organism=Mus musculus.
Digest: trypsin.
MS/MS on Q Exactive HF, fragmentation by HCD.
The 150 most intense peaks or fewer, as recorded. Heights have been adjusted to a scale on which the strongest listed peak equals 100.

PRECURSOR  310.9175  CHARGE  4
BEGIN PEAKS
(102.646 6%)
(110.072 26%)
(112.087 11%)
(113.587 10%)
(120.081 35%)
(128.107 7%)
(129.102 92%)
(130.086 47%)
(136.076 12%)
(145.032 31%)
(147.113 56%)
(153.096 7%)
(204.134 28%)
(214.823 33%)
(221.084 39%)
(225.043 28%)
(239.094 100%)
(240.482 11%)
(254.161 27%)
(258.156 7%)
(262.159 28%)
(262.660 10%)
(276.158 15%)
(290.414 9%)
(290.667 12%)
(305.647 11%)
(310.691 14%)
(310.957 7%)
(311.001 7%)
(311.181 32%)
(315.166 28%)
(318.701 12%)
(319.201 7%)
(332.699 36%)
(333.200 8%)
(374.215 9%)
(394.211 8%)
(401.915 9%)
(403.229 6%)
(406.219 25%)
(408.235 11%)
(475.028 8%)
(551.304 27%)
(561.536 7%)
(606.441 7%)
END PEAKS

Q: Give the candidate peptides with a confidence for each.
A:
* GSRLHLM(+15.99)PEGK (0.99)

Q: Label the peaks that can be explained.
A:
129.102,y1-H2O
147.113,y1
130.086,y1-NH3
332.699,b6^2
315.166,y3-H2O
204.134,y2
551.304,b5
110.072,Imm-H
406.219,b7^2
276.158,b5^2
112.087,Imm-R-NH3
333.200,b6^2+i

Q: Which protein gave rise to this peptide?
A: Serine hydrolase BPHL (Bphl, Q8R164), residues 261 to 271.

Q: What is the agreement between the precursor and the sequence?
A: The calculated value is m/z 310.9171, and the resulting error is +1.2 ppm.

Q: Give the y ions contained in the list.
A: y1 and y2.